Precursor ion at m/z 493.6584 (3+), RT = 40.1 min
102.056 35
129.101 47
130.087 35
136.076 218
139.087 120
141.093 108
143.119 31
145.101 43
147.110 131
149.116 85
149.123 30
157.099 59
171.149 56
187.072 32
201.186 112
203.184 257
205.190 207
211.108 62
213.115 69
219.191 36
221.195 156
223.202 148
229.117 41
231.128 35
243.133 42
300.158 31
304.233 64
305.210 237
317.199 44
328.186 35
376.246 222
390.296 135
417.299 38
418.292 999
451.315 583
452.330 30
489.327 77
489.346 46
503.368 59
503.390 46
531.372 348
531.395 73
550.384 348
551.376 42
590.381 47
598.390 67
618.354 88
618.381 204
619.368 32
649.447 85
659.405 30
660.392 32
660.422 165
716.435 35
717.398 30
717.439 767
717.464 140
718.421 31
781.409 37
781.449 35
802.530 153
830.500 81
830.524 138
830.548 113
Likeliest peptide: (itraq8)-LIEGLVVK(itraq8) - firm
Chemical formula: C55[13C]14H123N15[15N]2O17
Calculated monoisotopic mass: 1477.9693 Da
Intensity explained: 52%
Bond coverage: 7 of 7
Protein's organism: Felis catus
Precursor neutral mass: 1477.953 Da
Order not shown by the fragments: none
Ions assigned: 418.292 -> b1+, 717.439 -> b4+, 451.315 -> y1+, 531.372 -> b2+, 550.384 -> y2+, 305.210 -> cleaved tag, 660.422 -> b3+, 802.530 -> y5-NH3+, 830.524 -> b5+, 390.296 -> a1+, 649.447 -> y3+, 503.390 -> a2+, 243.133 -> IE internal, 102.056 -> immonium E, 187.072 -> EG internal

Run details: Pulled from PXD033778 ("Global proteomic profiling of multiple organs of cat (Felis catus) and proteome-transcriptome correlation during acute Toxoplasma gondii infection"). This sample is of Felis catus origin. Digestion enzyme: trypsin. Measured on TripleTOF 5600.